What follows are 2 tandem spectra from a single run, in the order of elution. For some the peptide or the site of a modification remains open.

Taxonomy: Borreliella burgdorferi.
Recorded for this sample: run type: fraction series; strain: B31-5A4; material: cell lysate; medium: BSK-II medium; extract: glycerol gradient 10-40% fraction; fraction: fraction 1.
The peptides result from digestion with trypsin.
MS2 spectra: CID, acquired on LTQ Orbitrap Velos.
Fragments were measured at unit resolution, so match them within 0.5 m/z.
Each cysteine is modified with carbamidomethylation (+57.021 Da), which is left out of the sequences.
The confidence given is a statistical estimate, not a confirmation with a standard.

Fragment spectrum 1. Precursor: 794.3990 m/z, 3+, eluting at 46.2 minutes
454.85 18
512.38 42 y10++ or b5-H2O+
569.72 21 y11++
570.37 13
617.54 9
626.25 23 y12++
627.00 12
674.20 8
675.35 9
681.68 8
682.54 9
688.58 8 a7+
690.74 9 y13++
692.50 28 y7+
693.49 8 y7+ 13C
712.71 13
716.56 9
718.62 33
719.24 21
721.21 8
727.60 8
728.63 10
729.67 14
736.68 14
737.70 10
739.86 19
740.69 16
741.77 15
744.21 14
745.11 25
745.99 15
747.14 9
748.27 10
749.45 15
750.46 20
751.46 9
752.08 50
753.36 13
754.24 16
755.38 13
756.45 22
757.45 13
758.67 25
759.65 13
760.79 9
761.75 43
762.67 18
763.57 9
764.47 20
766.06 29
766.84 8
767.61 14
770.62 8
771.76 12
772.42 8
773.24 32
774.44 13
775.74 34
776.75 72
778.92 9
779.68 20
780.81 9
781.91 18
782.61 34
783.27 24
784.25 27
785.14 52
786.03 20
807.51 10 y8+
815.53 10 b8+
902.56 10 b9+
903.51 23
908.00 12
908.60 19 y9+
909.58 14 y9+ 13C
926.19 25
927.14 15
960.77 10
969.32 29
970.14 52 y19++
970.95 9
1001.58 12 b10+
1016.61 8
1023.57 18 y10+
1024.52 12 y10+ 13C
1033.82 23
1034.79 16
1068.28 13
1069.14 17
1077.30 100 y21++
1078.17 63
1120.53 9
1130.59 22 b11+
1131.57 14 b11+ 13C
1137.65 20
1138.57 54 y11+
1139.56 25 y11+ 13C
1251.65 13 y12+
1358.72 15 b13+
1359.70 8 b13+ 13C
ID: NISKSGEVSVELN(deam)DTDSSAATKK
Chance of being right: 85%
Also possible: NISKSGEVSVELNDTDSSAATKK with an M+1 precursor (10%)
Either deamidation, or the instrument picked a heavier isotope.
Modifications: deamidation on N13 | Elemental formula: C97H165N27O42 | Error: +6.1 ppm | Organism: Borreliella burgdorferi | Measured neutral mass: 2380.175 Da

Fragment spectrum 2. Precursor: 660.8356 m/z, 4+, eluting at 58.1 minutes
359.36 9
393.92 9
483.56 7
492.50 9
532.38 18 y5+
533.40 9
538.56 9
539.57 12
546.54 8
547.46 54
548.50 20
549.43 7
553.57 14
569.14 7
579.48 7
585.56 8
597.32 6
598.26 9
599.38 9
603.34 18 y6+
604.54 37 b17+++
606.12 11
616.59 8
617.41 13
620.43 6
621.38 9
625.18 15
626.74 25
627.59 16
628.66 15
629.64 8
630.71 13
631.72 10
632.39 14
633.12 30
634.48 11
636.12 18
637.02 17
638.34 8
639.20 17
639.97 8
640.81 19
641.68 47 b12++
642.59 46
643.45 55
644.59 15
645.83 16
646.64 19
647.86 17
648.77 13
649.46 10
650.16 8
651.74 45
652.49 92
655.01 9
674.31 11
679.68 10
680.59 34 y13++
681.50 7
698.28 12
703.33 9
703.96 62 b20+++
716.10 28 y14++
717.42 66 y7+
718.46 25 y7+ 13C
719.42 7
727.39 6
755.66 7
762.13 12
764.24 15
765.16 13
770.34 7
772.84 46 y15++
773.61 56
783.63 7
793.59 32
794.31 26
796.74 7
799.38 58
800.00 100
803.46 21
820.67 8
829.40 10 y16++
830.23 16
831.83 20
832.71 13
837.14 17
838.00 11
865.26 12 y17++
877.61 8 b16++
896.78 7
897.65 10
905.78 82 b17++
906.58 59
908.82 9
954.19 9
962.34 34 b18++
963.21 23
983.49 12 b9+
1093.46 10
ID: MIINHN(deam)TSAINASRNN(deam)GINAANLSK
Chance of being right: 30%
Also possible: MIIN(deam)HNTSAINASRNN(deam)GINAANLSK (25%); MIINHN(deam)TSAINASRN(deam)NGINAANLSK (10%); MIIN(deam)HNTSAINASRN(deam)NGINAANLSK (10%)
Positional isomers that this scan does not fully resolve.
Measured neutral mass: 2639.313 Da